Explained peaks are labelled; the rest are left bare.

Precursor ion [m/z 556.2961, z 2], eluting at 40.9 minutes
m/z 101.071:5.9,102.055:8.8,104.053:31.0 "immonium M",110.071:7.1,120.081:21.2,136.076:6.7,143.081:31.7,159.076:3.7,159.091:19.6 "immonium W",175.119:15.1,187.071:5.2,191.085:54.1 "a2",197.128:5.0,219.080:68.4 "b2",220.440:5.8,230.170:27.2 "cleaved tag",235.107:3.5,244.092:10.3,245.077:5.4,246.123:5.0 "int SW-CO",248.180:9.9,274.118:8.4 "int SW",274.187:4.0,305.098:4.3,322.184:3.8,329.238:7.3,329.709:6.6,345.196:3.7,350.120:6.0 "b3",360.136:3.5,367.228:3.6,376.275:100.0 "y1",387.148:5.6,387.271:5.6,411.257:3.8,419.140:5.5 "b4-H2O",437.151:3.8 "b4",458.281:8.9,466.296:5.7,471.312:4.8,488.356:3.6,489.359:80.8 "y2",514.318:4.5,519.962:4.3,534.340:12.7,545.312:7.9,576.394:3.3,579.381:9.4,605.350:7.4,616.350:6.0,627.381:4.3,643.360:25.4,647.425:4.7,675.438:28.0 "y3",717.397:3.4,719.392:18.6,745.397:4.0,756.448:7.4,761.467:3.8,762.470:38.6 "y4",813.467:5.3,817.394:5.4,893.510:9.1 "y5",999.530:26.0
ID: SMMSWLK(tmt)
Certainty: fairly confident
Competing matches: none found
PTMs: a TMT 6/10/11-plex tag on K7
Backbone bonds with an ion: 5 of 6
Protein's organism: Oceanidesulfovibrio marinus
Observed mass: 1110.578 Da
Stretches of unproven order: S1-M2

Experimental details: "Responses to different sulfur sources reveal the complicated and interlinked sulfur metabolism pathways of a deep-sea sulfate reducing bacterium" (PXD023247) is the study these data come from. This sample is of Oceanidesulfovibrio marinus origin. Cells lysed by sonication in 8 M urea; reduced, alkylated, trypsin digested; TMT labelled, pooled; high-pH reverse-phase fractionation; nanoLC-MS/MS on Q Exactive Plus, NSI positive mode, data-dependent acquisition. Conditions of this sample: run type: fraction series; strain: CS1; material: cells. The peptides result from digestion with trypsin. Instrument used: Q Exactive Plus. Fragmentation used: HCD.